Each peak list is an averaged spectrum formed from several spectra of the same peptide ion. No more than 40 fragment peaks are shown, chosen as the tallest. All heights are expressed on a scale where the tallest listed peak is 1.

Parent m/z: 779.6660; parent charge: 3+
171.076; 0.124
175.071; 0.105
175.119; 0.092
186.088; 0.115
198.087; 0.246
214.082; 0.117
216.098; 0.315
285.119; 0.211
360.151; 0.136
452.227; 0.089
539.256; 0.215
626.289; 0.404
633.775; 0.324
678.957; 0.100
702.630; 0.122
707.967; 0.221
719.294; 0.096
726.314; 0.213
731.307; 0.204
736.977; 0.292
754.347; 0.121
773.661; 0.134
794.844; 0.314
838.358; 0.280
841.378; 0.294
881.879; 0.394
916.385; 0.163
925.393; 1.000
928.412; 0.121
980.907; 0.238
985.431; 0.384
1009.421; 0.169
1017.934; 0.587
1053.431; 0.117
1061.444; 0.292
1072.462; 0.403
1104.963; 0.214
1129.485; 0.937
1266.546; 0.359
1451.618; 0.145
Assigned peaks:
y1	175.119
y4	452.227
y5	539.256
y6	626.289
y7	754.347
y8	841.378
y9	928.412
y10	985.431
y11	1072.462
y12	1129.485
y13	1266.546
y13^2+	633.775
y15	1451.618
y15^2+	726.314
y16^2+	794.844
y17^2+	838.358
y18^2+	881.879
y19^2+	925.393
y21^2+	1017.934
y22^2+	1061.444
y22^3+	707.967
y23^2+	1104.963
y23^3+	736.977
b3	216.098
b5	360.151
b23^2+	1053.431
y19-H2O^2+	916.385
y20-NH3^2+	980.907
y21-NH3^2+	1009.421
b3-H2O	198.087
b4-H2O	285.119
prec-H2O^3+	773.661
int SS	175.071
int GQ	186.088
Proposed sequence: GASSGQSSSHGQHGSGSSQSSGYGR
Conf.: 99%
Other candidates: none close
Modifications: none | Calculated mass: 2335.9762 Da | Explained intensity: 93% | Bonds covered: 21 of 24 | Protein match: Hornerin (HRNR, Q86YZ3) | Organism: Homo sapiens | Residues the ladder does not order: G1-A2, G11-Q12, G22-Y23

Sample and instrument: The sample under study is from Homo sapiens. The peptide ions were fragmented by HCD.